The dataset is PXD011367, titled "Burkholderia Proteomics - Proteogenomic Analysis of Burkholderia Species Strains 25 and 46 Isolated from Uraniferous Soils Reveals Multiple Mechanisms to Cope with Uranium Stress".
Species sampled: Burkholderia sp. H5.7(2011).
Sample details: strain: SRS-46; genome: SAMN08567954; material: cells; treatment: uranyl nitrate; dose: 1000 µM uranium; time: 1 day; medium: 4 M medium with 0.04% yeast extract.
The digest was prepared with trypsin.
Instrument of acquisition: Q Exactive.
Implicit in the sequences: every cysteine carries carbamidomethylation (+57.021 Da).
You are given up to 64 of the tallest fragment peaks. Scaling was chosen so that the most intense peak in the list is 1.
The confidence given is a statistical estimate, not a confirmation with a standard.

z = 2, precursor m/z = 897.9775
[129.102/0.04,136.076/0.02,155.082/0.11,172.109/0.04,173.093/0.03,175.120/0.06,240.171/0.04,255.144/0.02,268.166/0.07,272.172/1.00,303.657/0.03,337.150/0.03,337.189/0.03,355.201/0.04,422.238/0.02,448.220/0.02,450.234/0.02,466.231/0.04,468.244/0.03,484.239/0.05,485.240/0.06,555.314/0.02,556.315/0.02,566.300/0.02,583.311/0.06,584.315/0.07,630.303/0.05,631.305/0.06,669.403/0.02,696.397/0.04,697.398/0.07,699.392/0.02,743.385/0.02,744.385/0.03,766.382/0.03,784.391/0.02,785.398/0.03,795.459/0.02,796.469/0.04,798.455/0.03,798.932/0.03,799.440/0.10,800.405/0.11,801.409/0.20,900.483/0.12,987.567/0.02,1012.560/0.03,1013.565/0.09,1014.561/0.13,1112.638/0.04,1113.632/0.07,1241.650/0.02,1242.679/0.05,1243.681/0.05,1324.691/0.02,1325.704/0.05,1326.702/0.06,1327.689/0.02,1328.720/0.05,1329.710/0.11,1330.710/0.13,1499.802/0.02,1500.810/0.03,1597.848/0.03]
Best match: EAPGLSEVLVGLGWDPR (99%)
Calculated mass: 1793.9312 Da | Bonds covered: 9 of 16 | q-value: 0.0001
Fragment annotation: y(1) = 175.120, y(2) = 272.172, y(5) = 630.303, y(6) = 743.385, y(7) = 800.405, y(8) 2+ = 450.234, y(9) = 1012.560, y(10) 2+ = 556.315, y(12) = 1327.689, b(5) = 468.244, y(2)-NH3 = 255.144, b(4)-H2O = 337.150, a(2) = 173.093, PGL internal = 268.166, PGLS internal = 355.201, PGLSE internal = 484.239, PGLSEV internal = 583.311